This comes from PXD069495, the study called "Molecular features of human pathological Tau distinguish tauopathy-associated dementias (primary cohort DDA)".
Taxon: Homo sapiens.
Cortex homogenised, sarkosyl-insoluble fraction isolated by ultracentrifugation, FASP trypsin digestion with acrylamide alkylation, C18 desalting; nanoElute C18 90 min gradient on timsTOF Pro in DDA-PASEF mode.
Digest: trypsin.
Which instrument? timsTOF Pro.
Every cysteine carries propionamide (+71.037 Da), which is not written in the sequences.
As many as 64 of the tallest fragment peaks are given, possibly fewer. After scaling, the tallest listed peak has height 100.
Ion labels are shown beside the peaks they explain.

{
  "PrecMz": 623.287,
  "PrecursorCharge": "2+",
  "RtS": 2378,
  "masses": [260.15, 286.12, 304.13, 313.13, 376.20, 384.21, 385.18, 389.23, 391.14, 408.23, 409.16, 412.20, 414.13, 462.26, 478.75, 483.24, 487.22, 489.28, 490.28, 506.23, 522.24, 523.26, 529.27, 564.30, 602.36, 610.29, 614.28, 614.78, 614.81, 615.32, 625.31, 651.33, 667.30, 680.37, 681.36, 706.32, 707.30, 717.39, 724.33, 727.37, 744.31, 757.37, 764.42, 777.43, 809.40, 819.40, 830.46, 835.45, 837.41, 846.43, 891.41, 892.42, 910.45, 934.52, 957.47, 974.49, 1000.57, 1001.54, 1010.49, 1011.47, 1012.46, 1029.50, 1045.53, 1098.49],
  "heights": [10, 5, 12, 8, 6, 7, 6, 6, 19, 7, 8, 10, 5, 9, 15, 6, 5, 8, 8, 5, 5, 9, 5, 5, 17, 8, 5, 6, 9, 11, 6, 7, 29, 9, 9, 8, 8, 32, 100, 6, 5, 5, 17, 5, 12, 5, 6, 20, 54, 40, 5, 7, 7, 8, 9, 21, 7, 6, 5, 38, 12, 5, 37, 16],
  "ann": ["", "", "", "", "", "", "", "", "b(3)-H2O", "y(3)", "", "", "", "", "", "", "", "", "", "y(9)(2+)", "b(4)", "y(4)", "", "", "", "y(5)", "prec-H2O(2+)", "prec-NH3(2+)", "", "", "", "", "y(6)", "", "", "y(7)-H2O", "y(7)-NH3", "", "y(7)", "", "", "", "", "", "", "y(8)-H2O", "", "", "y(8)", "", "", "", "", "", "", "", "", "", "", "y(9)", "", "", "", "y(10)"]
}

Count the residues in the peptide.
Length: 11 residues.

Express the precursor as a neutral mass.
1244.559 Da [(m/z − 1.00728) × 2].

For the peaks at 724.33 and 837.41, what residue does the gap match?
They sit 113.08 apart, and that matches leucine or isoleucine (L/I) (residue mass 113.08).

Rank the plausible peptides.
FSCLGGSDNFK (99%)

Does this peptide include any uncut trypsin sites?
No.

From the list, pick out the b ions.
b4.